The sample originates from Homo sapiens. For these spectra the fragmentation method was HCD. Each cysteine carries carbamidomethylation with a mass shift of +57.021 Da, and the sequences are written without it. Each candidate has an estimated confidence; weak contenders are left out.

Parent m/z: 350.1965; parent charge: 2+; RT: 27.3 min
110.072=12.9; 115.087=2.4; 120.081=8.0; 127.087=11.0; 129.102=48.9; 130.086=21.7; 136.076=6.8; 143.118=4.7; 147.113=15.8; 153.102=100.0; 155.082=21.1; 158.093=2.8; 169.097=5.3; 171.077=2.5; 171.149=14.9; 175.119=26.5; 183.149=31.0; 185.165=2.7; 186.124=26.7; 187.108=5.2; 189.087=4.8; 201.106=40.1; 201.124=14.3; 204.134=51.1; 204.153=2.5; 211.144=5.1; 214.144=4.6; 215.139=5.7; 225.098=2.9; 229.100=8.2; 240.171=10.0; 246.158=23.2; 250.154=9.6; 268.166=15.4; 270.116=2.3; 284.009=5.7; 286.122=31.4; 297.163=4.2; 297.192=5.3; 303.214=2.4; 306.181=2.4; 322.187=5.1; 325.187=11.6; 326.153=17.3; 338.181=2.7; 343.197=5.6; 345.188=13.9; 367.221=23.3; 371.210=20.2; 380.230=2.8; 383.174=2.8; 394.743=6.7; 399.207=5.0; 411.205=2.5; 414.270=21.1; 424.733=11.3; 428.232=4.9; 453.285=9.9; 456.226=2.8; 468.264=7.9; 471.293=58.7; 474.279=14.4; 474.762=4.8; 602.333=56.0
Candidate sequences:
* PMGPIGK - 99%
Theoretical neutral mass: 698.3785 Da
Error: -0.1 ppm
Share of listed intensity explained: 45%
Bonds covered: 6 of 6
Matched peaks:
110.072=12.9 unassigned; 115.087=2.4 unassigned; 120.081=8.0 unassigned; 127.087=11.0 unassigned; 129.102=48.9 y1-H2O; 130.086=21.7 y1-NH3; 136.076=6.8 unassigned; 143.118=4.7 unassigned; 147.113=15.8 y1; 153.102=100.0 unassigned; 155.082=21.1 unassigned; 158.093=2.8 unassigned; 169.097=5.3 unassigned; 171.077=2.5 unassigned; 171.149=14.9 unassigned; 175.119=26.5 unassigned; 183.149=31.0 unassigned; 185.165=2.7 unassigned; 186.124=26.7 y2-H2O; 187.108=5.2 y2-NH3; 189.087=4.8 unassigned; 201.106=40.1 a2; 201.124=14.3 unassigned; 204.134=51.1 y2; 204.153=2.5 unassigned; 211.144=5.1 unassigned; 214.144=4.6 unassigned; 215.139=5.7 unassigned; 225.098=2.9 unassigned; 229.100=8.2 b2; 240.171=10.0 unassigned; 246.158=23.2 unassigned; 250.154=9.6 unassigned; 268.166=15.4 GPI internal; 270.116=2.3 unassigned; 284.009=5.7 unassigned; 286.122=31.4 b3; 297.163=4.2 unassigned; 297.192=5.3 unassigned; 303.214=2.4 unassigned; 306.181=2.4 unassigned; 322.187=5.1 unassigned; 325.187=11.6 GPIG internal; 326.153=17.3 unassigned; 338.181=2.7 unassigned; 343.197=5.6 unassigned; 345.188=13.9 unassigned; 367.221=23.3 unassigned; 371.210=20.2 unassigned; 380.230=2.8 unassigned; 383.174=2.8 b4; 394.743=6.7 unassigned; 399.207=5.0 MGPI internal; 411.205=2.5 unassigned; 414.270=21.1 y4; 424.733=11.3 unassigned; 428.232=4.9 unassigned; 453.285=9.9 unassigned; 456.226=2.8 unassigned; 468.264=7.9 unassigned; 471.293=58.7 y5; 474.279=14.4 unassigned; 474.762=4.8 unassigned; 602.333=56.0 y6